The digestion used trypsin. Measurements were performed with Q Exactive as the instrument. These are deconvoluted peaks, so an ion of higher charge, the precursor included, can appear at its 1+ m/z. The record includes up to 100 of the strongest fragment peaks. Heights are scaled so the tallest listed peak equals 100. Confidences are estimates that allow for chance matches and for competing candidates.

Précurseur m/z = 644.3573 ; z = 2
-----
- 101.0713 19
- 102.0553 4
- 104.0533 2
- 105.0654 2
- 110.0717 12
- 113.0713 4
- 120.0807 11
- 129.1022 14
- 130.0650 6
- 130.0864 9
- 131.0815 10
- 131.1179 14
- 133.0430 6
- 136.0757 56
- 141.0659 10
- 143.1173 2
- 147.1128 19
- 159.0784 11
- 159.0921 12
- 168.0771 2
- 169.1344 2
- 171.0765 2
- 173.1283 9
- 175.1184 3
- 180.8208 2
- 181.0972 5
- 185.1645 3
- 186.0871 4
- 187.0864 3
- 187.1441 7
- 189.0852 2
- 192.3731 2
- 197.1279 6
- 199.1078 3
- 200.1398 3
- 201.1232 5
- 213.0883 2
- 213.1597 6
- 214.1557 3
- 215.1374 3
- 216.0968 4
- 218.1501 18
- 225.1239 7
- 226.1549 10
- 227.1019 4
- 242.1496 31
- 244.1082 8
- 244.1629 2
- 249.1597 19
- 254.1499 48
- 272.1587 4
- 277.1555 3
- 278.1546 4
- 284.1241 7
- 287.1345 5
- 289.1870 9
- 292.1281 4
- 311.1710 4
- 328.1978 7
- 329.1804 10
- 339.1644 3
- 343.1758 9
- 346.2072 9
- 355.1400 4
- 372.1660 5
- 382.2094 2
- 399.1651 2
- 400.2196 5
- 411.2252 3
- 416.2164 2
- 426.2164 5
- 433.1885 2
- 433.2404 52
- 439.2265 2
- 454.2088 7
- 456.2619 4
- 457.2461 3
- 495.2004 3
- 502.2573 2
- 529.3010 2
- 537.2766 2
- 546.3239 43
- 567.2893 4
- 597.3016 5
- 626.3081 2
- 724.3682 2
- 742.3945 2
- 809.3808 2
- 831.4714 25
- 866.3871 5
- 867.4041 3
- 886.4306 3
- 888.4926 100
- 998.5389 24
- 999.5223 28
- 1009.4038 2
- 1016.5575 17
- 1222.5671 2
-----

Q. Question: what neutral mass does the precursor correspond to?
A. 1286.700 Da, calculated as (m/z − 1.00728) × 2.

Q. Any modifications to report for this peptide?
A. None.

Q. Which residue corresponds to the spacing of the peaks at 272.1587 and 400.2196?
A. The interval measures 128.0609 and matches glutamine (Q), residue mass 128.0586.

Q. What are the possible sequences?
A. GTLQGWVLSQAK, 99%

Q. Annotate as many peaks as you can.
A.
101.0713  immonium Q
129.1022  y1-18
130.0864  y1-17
131.0815  a2
141.0659  b2-18
147.1128  y1
159.0784  b2
159.0921  immonium W
185.1645  int(VL-28)
186.0871  int(QG)
187.1441  int(TL-28)
197.1279  int(TL-18)
200.1398  y2-18
201.1232  y2-17
213.1597  int(VL)
214.1557  int(LQ-28)
215.1374  int(TL)
216.0968  int(SQ)
218.1501  y2
242.1496  int(LQ)
244.1082  int(GW)
244.1629  a3
254.1499  b3-18
272.1587  b3
287.1345  int(SQA)
328.1978  y3-18
329.1804  y3-17
343.1758  int(GWV)
346.2072  y3
372.1660  int(QGW)
382.2094  b4-18
400.2196  b4
416.2164  y4-17
433.2404  y4
439.2265  b5-18
456.2619  int(GWVL)
529.3010  y5-17
546.3239  y5
742.3945  b7
831.4714  y7
888.4926  y8
998.5389  y9-18
999.5223  y9-17
1016.5575  y9

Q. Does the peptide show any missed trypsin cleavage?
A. Count: 0.

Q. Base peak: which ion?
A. What appears at m/z 888.4926 is y8, namely the last 8 residues (GWVLSQAK), charge 1+.